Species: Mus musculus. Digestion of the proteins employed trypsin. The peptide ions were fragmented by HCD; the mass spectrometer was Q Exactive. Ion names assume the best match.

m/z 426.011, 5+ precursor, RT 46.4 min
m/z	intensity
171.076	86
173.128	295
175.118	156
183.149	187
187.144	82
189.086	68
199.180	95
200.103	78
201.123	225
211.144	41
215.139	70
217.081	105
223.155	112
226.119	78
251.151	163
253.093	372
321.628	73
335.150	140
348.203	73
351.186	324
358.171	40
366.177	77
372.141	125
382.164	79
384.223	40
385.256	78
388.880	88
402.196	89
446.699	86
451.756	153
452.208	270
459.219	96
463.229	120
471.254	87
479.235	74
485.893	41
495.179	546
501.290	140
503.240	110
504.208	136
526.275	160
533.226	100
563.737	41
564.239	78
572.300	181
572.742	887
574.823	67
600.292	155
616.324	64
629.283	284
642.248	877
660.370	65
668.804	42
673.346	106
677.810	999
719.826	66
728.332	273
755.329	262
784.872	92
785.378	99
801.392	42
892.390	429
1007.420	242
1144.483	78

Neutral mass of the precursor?
2125.019 Da, where the mass equals 5 times (m/z − 1.00728).

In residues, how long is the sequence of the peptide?
It has 16 residues.

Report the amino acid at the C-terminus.
It is arginine (R).

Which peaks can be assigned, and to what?
175.118 [y1] | 335.150 [y2] | 495.179 [y3] | 642.248 [y4] | 321.628 [y4++] | 755.329 [y5] | 892.390 [y6] | 446.699 [y6++] | 1007.420 [y7] | 504.208 [y7++] | 1144.483 [y8] | 572.742 [y8++] | 382.164 [y8+++] | 629.283 [y9++] | 677.810 [y10++] | 452.208 [y10+++] | 728.332 [y11++] | 485.893 [y11+++] | 784.872 [y12++] | 201.123 [b2] | 563.737 [y8-H2O++] | 668.804 [y10-H2O++] | 719.826 [y11-NH3++] | 173.128 [a2] | 183.149 [int. PI-CO] | 187.144 [int. LT-CO] | 189.086 [int. TD-CO] | 211.144 [int. PI] | 215.139 [int. LT] | 217.081 [int. TD] | 223.155 [int. IH-CO] | 251.151 [int. IH] | 253.093 [int. HD] | 348.203 [int. PIH] | 358.171 [int. DK(+114.04)] | 366.177 [int. IHD] | 459.219 [int. TDK(+114.04)] | 463.229 [int. PIHD] | 471.254 [int. DK(+114.04)L] | 572.300 [int. TDK(+114.04)L] | 600.292 [int. PIHDH] | 785.378 [y12++ 13C]

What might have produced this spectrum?
VTDK(+114.04)LTPIHDHIFC(+57.02)C(+57.02)R (confidence 99%)

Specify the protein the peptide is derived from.
Proteasome subunit beta type-6 (Psmb6, Q60692), residues 63 to 78.

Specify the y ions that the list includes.
y1, y2, y3, y4, y5, y6, y7, y8, y9, y10, y11 and y12.

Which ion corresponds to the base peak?
m/z 677.810 represents y10++, namely the last 10 residues (PIHDHIFCCR), charge 2+.